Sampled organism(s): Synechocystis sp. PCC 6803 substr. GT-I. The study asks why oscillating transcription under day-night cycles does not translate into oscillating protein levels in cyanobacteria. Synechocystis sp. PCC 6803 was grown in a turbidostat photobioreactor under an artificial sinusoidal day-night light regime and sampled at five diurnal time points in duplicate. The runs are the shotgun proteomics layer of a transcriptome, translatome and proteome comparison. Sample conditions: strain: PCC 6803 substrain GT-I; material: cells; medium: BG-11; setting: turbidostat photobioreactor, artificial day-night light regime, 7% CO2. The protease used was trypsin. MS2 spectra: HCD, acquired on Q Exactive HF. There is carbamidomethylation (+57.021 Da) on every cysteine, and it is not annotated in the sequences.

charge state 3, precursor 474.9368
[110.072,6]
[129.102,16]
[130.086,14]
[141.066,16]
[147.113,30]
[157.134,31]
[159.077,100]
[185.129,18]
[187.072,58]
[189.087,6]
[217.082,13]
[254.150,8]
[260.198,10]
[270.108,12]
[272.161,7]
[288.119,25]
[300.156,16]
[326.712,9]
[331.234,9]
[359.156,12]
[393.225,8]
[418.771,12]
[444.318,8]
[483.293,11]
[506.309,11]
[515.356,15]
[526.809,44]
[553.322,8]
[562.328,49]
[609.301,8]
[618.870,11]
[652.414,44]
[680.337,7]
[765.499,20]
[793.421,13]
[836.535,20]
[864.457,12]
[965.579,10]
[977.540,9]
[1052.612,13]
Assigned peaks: y1 +K = 147.113, y2 +L = 260.198, y3 +A = 331.234, y4 +L = 444.318, y5 +A = 515.356, y6 +H = 652.414, y6++ = 326.712, y7 +I = 765.499, y8 +A = 836.535, y8++ = 418.771, y9 +E = 965.579, y9++ = 483.293, y10 +S = 1052.612, y10++ = 526.809, y11++ +A = 562.328, y12++ +L = 618.870, b2 +DA = 187.072, b3 +L = 300.156, y1-H2O = 129.102, y1-NH3 = 130.086, y11-H2O++ = 553.322, a2 = 159.077, a3 = 272.161, internal AL-CO = 157.134, internal AL = 185.129, internal SE-CO = 189.087, internal SE = 217.082, internal ASE-H2O = 270.108, internal ASE = 288.119, internal ASEA = 359.156, internal AIHA = 393.225, Imm-H = 110.072
Peptide matches: {"DALASEAIHALALK": "very strong"}
PTMs: none; Calculated mass: 1421.7878 Da; Error: +0.5 ppm; Share of listed intensity explained: 89%; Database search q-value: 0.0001; Source protein: Uncharacterized protein ssr3122 (ssr3122, P73055); Taxon: Synechocystis sp.; Neutral mass: 1421.789 Da; Order not shown by the fragments: D1-A2